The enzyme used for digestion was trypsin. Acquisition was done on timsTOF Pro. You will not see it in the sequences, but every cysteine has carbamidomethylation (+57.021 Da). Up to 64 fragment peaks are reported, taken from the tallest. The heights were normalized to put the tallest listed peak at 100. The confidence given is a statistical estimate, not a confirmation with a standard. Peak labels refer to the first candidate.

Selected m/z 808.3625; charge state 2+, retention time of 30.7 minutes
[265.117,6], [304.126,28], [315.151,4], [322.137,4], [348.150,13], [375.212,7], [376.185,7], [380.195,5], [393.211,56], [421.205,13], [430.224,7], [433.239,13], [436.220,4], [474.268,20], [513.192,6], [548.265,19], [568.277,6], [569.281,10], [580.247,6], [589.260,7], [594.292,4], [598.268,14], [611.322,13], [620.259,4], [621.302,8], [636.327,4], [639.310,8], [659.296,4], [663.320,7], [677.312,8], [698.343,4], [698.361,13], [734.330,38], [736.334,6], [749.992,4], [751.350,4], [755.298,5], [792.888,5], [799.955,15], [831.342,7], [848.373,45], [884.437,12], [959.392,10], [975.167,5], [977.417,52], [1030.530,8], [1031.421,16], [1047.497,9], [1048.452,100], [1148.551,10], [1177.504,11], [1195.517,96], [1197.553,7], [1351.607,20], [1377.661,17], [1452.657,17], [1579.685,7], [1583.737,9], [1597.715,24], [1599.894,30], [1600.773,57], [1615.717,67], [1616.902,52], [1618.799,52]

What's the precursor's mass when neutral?
1614.710 Da, i.e. (m/z − 1.00728) × 2.

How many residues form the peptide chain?
Length: 15 residues.

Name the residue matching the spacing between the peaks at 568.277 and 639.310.
Here the gap is 71.033, a match for alanine (A) with its residue mass of 71.037.

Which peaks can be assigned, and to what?
433.239 = y4 | 548.265 = y5 | 677.312 = y6 | 734.330 = y7 | 848.373 = y8 | 977.417 = y9 | 1048.452 = y10 | 1195.517 = y11 | 598.268 = y11^2 | 1351.607 = y13 | 1452.657 = y14 | 265.117 = b2 | 322.137 = b3 | 421.205 = b4 | 568.277 = b5 | 639.310 = b6 | 659.296 = y6-18 | 831.342 = y8-17 | 1031.421 = y10-17 | 1177.504 = y11-18 | 589.260 = y11-18^2 | 304.126 = b3-18 | 621.302 = b6-18 | 393.211 = a4 | 1615.717 = precursor

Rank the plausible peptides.
YTGVFAENGEDTQGK 99%

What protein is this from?
C1GALT1-specific chaperone 1 (GSONMT00006060001, A0A060WYQ0, Oncorhynchus mykiss), residues 229 to 243; number of other genes with the same peptide: 5.

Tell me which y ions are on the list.
y4, y5, y6, y7, y8, y9, y10, y11, y13 and y14.

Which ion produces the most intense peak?
The ion at m/z 1048.452 is y10, corresponding to the last 10 residues (AENGEDTQGK), charge 1+.

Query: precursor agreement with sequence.
The m/z calculates to 808.3654, so the error is -3.5 ppm.